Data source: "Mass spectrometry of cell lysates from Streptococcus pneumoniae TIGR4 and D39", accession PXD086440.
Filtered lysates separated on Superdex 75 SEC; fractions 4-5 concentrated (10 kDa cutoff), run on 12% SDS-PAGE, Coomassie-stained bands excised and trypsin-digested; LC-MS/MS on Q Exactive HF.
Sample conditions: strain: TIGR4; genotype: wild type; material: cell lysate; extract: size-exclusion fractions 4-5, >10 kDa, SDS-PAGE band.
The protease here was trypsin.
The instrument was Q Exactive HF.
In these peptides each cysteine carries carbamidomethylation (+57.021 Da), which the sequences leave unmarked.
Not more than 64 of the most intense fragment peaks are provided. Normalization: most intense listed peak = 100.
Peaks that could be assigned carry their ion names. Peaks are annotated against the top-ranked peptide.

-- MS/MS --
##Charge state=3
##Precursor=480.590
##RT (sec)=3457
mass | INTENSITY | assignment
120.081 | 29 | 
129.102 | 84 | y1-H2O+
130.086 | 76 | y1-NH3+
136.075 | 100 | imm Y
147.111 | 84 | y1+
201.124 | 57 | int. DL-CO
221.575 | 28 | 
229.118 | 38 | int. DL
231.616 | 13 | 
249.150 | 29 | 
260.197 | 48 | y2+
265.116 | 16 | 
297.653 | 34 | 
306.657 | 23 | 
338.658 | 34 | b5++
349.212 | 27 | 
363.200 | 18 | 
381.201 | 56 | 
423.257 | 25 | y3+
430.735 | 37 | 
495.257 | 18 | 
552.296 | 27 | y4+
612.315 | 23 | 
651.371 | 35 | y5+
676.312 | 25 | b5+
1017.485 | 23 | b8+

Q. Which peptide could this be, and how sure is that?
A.
1. RKEM[Oxidation]DLVEYLK (confident)

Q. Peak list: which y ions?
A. y1, y2, y3, y4 and y5.

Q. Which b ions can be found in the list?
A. b5 and b8.